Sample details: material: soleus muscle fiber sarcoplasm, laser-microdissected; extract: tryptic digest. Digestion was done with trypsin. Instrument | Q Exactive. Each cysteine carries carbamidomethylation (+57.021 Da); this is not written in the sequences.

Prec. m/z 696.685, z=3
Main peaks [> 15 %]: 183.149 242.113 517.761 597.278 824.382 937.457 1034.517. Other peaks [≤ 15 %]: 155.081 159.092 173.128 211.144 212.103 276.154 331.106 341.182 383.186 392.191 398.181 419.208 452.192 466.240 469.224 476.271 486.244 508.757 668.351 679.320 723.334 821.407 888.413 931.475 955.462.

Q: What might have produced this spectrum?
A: PNWAQVSATVPITSCTVEK (0.99)

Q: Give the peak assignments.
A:
- 159.092: imm. W
- 183.149: internal PI-CO
- 211.144: internal PI
- 212.103: b2
- 276.154: y2
- 398.181: b3
- 452.192: b4-NH3
- 469.224: b4
- 476.271: y4
- 508.757: y9-H2O++
- 517.761: y9++
- 597.278: b5
- 679.320: b6-NH3
- 723.334: y6
- 824.382: y7
- 937.457: y8
- 955.462: b9
- 1034.517: y9

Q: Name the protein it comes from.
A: Titin (Ttn, A2ASS6), residues 21222 to 21240.

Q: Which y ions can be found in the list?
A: y2, y4, y6, y7, y8 and y9.

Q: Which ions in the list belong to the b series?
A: b2, b3, b4, b5 and b9.